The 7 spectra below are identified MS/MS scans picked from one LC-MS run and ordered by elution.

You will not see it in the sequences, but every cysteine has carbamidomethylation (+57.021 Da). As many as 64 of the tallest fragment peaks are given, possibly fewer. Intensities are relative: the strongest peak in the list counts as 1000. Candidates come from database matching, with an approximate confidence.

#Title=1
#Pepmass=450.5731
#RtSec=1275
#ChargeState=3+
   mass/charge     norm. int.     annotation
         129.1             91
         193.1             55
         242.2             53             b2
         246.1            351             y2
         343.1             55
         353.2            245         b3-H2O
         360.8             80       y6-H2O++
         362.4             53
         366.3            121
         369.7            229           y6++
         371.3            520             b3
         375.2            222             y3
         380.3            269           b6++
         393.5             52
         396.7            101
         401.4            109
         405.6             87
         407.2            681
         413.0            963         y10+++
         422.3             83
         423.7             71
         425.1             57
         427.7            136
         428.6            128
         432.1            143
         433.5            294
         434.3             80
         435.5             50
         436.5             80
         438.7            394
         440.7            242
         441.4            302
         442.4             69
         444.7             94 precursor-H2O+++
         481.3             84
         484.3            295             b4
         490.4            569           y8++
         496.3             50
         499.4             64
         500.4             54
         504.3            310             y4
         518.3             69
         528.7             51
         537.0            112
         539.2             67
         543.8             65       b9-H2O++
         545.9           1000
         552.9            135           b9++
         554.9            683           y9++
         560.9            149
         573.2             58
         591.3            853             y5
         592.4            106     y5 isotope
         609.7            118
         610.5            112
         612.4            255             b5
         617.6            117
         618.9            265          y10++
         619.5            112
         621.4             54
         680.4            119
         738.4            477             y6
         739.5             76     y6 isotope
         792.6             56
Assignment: (ac)-AKEIKFSEEAR
Match confidence: 0.98
Could also be: none close

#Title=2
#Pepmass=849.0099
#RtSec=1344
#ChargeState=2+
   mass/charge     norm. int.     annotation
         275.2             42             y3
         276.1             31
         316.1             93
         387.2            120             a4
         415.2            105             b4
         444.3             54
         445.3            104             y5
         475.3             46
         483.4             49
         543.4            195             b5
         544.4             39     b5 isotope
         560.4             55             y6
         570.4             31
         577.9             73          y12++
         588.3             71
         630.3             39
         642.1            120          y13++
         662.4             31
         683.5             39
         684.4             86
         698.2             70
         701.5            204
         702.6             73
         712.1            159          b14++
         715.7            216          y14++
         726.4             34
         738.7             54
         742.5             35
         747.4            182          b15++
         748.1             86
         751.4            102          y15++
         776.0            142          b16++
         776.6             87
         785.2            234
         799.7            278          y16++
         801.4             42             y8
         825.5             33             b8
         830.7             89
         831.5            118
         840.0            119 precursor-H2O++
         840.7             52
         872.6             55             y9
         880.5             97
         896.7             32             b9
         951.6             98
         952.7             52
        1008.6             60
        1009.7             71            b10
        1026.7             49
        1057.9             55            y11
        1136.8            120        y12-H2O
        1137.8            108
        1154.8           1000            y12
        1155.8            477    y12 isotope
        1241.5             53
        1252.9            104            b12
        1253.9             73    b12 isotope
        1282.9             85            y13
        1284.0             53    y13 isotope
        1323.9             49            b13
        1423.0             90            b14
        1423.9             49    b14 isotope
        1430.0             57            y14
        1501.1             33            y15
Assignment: VPAFKPGKALKDAVAGK
Match confidence: 0.99
Could also be: none close

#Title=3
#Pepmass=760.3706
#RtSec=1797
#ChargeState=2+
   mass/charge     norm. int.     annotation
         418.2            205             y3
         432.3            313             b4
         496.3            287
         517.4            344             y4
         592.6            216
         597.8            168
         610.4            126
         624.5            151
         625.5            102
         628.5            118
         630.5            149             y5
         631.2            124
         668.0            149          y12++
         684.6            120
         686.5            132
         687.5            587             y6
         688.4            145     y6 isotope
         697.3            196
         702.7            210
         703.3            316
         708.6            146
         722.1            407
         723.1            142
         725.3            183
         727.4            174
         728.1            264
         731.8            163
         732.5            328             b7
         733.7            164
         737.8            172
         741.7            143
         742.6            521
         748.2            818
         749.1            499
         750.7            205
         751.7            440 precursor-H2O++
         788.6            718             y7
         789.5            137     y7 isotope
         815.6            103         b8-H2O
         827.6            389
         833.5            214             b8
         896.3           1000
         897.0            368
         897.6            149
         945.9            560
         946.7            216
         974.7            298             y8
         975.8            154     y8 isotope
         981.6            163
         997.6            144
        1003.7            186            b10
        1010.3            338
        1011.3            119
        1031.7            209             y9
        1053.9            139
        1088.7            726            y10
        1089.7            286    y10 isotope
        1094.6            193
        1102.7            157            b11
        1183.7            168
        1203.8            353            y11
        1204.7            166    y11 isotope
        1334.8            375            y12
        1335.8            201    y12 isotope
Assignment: GKMDGGWTGIVNER
Match confidence: 0.99
Could also be: none close

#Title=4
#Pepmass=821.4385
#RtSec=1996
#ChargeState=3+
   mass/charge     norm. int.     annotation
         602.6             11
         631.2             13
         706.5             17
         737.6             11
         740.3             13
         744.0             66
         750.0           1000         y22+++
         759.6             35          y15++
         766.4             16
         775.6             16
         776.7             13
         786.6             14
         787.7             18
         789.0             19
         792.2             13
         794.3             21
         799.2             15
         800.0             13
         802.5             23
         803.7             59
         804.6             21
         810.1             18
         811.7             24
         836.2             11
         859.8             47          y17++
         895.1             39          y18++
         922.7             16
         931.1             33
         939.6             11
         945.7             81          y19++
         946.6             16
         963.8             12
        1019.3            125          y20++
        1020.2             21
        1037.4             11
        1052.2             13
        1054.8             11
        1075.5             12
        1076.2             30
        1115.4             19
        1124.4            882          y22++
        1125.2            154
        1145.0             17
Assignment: SQPLFTATVSAVGGREGKVISSDR
Match confidence: 0.90
Could also be: none close

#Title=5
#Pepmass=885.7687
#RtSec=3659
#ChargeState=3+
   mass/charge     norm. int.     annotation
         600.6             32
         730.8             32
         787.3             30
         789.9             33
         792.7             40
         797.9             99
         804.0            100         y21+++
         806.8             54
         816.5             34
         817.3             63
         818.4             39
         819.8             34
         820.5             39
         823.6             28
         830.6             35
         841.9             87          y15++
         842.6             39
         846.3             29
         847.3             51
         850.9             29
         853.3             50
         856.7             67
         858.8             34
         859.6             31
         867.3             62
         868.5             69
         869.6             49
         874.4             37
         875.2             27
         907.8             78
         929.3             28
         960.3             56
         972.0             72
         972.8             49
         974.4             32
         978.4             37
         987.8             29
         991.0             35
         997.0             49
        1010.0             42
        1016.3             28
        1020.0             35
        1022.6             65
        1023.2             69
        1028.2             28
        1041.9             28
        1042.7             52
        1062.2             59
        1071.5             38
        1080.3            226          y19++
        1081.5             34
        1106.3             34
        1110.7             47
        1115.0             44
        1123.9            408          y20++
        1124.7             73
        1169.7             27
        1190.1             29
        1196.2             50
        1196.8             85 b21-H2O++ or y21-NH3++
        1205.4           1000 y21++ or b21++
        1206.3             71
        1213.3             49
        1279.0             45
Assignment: VFYSDTEMAVTVMEDLSHLKIAR
Match confidence: 0.90
Could also be: none close

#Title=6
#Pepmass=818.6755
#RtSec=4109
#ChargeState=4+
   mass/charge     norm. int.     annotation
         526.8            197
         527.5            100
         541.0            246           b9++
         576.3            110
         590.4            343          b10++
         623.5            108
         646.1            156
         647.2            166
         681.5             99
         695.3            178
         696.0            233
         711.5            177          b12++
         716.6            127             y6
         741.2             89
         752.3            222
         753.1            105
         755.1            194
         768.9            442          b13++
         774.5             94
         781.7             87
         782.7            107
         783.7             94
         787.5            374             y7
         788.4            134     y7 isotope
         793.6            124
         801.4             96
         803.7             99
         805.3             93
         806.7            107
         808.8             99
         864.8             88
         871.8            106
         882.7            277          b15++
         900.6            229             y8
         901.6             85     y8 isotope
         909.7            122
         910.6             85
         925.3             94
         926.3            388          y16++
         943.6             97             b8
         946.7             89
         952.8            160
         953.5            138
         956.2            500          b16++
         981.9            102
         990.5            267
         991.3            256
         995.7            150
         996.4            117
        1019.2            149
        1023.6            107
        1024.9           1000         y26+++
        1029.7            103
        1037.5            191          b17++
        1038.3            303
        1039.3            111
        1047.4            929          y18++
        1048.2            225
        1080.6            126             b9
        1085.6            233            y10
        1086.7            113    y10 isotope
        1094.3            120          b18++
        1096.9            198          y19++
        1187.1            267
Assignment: SLSEEIRQHVLENLDFYLGQLAENVAKR
Match confidence: 0.99
Could also be: none close

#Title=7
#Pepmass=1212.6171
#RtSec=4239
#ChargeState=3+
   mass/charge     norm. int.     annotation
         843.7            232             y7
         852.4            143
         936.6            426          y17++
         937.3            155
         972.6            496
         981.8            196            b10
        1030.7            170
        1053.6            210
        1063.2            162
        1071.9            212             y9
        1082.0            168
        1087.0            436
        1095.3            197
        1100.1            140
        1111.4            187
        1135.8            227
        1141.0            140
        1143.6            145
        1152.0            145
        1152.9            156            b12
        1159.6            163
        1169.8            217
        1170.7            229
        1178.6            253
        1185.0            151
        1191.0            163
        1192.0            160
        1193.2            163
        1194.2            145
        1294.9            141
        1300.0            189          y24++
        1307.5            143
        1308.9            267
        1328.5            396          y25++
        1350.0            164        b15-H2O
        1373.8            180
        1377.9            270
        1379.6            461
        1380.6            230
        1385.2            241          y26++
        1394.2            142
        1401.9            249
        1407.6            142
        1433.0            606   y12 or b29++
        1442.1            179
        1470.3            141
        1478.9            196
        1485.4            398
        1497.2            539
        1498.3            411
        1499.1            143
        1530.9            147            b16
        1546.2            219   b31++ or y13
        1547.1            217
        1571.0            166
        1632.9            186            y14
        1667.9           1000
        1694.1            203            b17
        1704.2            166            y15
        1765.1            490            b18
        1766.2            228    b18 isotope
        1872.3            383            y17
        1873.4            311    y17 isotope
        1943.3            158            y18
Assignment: KGGGEIVNLLGNGSAYYAPAASLTEMVEAILKDQR
Match confidence: 0.90
Could also be: none close

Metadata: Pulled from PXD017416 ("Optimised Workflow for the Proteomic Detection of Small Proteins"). Organism of origin: Bacillus subtilis subsp. subtilis str. 168. Cells sonicated; optional small-protein enrichment on 8.5 nm pore styrene-divinylbenzene resin; TCEP/iodoacetamide; digestion with trypsin, Lys-C or Arg-C (RapiGest in main experiment); C18 tips; nanoLC C18 20 cm; top20 CID on Orbitrap Elite or top10 HCD on Q Exactive. Proteolytic enzyme: trypsin. For these spectra the fragmentation method was CID. Fragment tolerance: 0.5 m/z.